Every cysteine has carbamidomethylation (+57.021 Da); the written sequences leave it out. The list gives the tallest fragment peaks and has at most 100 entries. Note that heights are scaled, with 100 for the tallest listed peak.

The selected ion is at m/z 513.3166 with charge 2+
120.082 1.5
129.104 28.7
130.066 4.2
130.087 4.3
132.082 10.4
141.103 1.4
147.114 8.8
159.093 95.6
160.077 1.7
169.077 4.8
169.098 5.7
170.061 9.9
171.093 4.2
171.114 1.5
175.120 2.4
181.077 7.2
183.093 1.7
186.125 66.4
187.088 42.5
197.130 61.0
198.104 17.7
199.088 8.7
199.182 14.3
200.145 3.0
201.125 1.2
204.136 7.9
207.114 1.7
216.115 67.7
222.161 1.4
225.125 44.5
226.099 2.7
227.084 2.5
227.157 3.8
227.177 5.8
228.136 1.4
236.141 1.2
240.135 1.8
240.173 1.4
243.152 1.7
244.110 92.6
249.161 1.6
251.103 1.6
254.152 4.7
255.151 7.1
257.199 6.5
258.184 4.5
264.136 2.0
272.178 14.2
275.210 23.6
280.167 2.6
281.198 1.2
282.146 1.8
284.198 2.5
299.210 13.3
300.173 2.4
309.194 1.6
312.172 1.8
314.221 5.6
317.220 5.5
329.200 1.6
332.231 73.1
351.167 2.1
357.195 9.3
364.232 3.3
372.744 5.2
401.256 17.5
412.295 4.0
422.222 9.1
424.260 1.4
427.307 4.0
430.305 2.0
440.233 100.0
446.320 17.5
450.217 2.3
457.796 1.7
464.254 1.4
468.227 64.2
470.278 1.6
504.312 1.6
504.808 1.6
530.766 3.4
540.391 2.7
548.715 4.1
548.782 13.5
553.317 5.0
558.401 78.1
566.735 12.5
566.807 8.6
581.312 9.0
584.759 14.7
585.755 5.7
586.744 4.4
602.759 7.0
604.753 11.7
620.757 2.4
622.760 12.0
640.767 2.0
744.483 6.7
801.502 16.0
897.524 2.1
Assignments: 147.114 [y1], 275.210 [y2], 332.231 [y3], 558.401 [y5], 744.483 [y6], 372.744 [y6++], 801.502 [y7], 401.256 [y7++], 457.796 [y8++], 225.125 [b2], 282.146 [b3], 468.227 [b4], 581.312 [b5], 129.104 [y1-H2O], 130.087 [y1-NH3], 257.199 [y2-H2O], 258.184 [y2-NH3], 314.221 [y3-H2O], 427.307 [y4-H2O], 364.232 [y6-NH3++], 207.114 [b2-H2O], 264.136 [b3-H2O], 450.217 [b4-H2O], 197.130 [a2], 254.152 [a3], 440.233 [a4], 553.317 [a5], 504.312 [precursor-H2O++], 171.114 [int LG], 186.125 [int GK], 199.182 [int IL-CO], 216.115 [int GW-CO], 227.177 [int IL], 244.110 [int GW], 272.178 [int WI-CO], 284.198 [int ILG], 299.210 [int LGK], 300.173 [int WI], 357.195 [int LGW], 412.295 [int ILGK], 470.278 [int LGWI], 159.093 [imm W]
Likeliest peptide: [Gln->pyro-Glu]-QLGWILGKK
Est. probability: 0.99
Other possibilities: none found
Modifications: cyclisation to pyroglutamate on the N-terminus | Molecular formula: C50H80N12O11 | Calculated monoisotopic mass: 1024.6070 Da | Explained intensity: 75% | Bonds covered: 8 of 8

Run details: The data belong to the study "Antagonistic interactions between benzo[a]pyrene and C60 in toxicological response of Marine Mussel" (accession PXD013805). The sample originates from Mytilus galloprovincialis. Marine mussels were exposed for 3 days to benzo[a]pyrene, fullerene (nC60) or mixtures of benzo[a]pyrene with 1 mg/L nC60, against a DMSO vehicle control, to study the interaction of the two contaminants. Label-free shotgun proteomics of digestive gland tissue (3 pooled mussels per replicate) was used alongside DNA damage biomarkers and chemical uptake measurements. Sample conditions: material: digestive gland. The proteins were cleaved with trypsin. Instrument = LTQ Orbitrap Velos.